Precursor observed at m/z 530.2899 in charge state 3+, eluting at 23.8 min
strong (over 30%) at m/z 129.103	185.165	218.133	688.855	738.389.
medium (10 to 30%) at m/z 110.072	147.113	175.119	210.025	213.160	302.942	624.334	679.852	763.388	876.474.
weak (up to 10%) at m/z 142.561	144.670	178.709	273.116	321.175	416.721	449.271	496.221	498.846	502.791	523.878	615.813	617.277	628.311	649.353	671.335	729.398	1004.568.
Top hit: IVENEKINAEKSSK, confident, 99%
Mods: none | Elemental formula: C67H117N19O25 | Mass error: +0.7 ppm | Intensity explained: 70% | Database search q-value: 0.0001 | Species: Homo sapiens | Neutral mass: 1587.848 Da | Residues whose order the peaks leave open: N4-E5, A9-E10
Assigned peaks: 147.113 y1; 321.175 y3; 449.271 y4; 649.353 y6; 763.388 y7; 876.474 y8; 1004.568 y9; 502.791 y9++; 624.334 y11++; 688.855 y12++; 738.389 y13++; 213.160 b2; 129.103 y1-H2O; 615.813 y11-NH3++; 679.852 y12-H2O++; 185.165 a2

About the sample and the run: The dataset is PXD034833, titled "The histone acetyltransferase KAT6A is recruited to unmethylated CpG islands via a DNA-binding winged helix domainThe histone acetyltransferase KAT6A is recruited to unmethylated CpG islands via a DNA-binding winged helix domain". Taxon: Homo sapiens. Sample conditions: strain: HEK293; material: cells; extract: FLAG immunoprecipitation. Peptides were generated by digestion with trypsin. Acquisition details: instrument Q Exactive HF, fragmentation HCD.